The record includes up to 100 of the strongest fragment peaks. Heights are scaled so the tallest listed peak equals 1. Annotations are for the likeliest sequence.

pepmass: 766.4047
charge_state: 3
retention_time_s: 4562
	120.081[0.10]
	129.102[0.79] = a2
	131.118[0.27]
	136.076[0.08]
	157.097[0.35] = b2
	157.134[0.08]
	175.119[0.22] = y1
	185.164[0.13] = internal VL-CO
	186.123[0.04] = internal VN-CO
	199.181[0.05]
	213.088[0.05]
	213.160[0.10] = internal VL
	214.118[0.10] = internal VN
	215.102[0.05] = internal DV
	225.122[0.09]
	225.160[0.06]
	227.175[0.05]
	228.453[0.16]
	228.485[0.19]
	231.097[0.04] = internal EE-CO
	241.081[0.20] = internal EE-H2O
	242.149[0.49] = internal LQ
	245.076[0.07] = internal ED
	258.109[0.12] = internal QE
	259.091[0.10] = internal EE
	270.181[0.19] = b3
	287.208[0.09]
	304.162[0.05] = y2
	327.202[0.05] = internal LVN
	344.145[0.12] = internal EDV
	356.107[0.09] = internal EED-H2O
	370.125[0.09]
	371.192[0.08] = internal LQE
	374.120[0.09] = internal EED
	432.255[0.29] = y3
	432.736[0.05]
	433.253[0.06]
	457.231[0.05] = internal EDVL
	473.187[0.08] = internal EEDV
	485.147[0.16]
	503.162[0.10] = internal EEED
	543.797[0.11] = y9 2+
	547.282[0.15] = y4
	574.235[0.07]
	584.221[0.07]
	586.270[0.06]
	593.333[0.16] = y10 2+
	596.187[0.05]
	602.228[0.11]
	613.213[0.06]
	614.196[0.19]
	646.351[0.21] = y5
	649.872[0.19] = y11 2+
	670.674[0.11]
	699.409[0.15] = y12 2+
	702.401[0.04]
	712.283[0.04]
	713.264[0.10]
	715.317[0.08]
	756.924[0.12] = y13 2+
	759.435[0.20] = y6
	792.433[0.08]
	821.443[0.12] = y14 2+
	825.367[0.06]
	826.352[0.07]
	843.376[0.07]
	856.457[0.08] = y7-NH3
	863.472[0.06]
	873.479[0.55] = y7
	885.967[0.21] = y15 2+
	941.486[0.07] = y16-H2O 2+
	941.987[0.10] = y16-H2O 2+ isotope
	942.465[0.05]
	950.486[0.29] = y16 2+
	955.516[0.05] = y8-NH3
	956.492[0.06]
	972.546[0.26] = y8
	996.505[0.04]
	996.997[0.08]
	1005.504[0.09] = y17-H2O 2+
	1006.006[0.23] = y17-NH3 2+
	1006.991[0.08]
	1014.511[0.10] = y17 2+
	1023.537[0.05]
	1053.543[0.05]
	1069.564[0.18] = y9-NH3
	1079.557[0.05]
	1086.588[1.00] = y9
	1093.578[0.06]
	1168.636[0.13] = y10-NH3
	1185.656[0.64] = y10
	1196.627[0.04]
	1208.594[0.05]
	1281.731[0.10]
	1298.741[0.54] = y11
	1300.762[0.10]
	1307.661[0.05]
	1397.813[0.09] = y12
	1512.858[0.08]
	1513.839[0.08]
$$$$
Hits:
1. GVLQEEEDVLVNVNLVDKER (confidence 99%)
Modifications: none; Chemical formula: C98H165N27O36; Calculated monoisotopic mass: 2296.1911 Da; Bonds covered: 18 of 19; Taxon: Homo sapiens

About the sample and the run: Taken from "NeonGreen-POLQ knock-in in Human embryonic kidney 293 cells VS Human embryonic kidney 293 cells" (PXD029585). In terms of species, the sample is from Homo sapiens. Recorded for this sample: strain: HEK-293T; material: nuclear extract; extract: mNeonGreen-Trap immunoprecipitation. Peptides were produced with trypsin as the protease. Spectra were recorded on Orbitrap Exploris 480 using HCD fragmentation.